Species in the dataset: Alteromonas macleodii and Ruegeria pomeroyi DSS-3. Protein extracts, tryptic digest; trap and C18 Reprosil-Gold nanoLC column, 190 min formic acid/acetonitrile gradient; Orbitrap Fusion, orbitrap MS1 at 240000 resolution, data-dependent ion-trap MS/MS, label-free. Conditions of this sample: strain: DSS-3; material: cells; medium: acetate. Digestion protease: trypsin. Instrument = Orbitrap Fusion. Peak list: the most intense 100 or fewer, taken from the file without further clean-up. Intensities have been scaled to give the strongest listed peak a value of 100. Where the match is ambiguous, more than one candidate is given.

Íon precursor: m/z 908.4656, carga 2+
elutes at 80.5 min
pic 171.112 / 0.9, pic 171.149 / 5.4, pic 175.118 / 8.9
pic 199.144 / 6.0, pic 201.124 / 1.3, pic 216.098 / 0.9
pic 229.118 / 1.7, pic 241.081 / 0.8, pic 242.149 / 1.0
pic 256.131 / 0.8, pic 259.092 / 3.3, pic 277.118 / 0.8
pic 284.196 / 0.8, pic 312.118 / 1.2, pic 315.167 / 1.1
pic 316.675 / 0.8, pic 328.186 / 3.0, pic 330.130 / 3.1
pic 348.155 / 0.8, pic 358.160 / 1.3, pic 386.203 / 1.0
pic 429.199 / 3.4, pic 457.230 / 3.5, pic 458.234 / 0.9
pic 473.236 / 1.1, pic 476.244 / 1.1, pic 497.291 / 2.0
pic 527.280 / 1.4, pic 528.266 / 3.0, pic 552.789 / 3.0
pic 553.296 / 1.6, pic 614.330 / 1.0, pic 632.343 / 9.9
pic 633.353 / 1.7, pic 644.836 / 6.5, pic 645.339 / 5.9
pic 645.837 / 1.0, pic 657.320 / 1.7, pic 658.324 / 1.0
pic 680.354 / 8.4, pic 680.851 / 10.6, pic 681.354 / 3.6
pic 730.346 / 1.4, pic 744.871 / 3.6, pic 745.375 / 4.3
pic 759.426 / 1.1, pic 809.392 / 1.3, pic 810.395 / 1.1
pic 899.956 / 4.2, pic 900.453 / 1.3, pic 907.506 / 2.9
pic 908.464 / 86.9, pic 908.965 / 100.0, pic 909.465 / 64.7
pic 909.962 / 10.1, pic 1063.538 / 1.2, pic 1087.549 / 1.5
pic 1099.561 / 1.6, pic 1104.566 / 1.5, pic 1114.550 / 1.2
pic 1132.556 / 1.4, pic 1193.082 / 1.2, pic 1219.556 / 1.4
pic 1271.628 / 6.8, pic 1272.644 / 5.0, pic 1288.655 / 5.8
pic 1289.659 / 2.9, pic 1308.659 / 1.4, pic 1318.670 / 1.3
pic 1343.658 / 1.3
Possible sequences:
1. VVEEAPSPFLDEATRR (confidence 99%)
Chemical formula: C79H126N22O27; Error: +0.2 ppm; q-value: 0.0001; Protein: Propionyl-CoA carboxylase alpha chain (pccA, Q5LUF3); Protein positions: 238-253; Order not fixed by the main ion series: P6-S7, F9-D11, E12-R15
Explained peaks: 175.118 y1, 632.343 y5, 1104.566 y9, 552.789 y9^2, 1288.655 y11, 644.836 y11^2, 680.354 y12^2, 744.871 y13^2, 199.144 b2, 328.186 b3, 457.230 b4, 528.266 b5, 809.392 b8, 614.330 y5-18, 730.346 y6-17, 1087.549 y9-17, 1271.628 y11-17, 171.149 a2, 899.956 prec-17^2, 908.464 prec^2, 201.124 int VE-28, 229.118 int VE, 241.081 int EE-18, 256.131 int APS, 259.092 int EE, 312.118 int EEA-18, 330.130 int EEA, 358.160 int VEE, 429.199 int VEEA, 458.234 int EATR, 473.236 int PFLD, 657.320 int PSPFLD, 553.296 y9^2 isotope, 645.339 y11^2 isotope, 645.837 y11^2 2nd isotope, 658.324 int PSPFLD isotope, 680.851 y12^2 isotope, 681.354 y12^2 2nd isotope, 745.375 y13^2 isotope, 810.395 b8 isotope, 900.453 prec-17^2 isotope, 908.965 prec^2 isotope, 909.465 prec^2 2nd isotope, 909.962 prec^2 3rd isotope, 1289.659 y11 isotope